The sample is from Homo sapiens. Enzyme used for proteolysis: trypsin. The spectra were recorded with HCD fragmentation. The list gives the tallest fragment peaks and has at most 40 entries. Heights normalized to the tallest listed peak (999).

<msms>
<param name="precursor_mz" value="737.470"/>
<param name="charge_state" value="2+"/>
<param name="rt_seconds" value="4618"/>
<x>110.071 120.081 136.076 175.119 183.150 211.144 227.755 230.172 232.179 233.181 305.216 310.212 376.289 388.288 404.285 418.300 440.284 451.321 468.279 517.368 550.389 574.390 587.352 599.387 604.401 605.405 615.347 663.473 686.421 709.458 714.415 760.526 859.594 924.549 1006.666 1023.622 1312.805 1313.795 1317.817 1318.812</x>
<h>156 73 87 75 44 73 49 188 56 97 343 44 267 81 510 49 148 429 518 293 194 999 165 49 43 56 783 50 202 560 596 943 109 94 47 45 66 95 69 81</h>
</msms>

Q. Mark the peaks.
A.
* 120.081 = F immonium
* 136.076 = Y immonium
* 183.150 = internal-PL-CO
* 211.144 = internal-PL
* 305.216 = whole tag
* 310.212 = internal-VPL
* 440.284 = a(1)
* 451.321 = y(1)
* 468.279 = b(1)
* 550.389 = y(2)
* 587.352 = a(2)
* 615.347 = b(2)
* 663.473 = y(3)
* 686.421 = a(3)
* 714.415 = b(3)
* 760.526 = y(4)
* 859.594 = y(5)
* 924.549 = b(5)
* 1006.666 = y(6)
* 1023.622 = b(6)

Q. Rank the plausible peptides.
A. [TMTpro]-YFVPLVK[TMTpro]
Posterior probability: 99%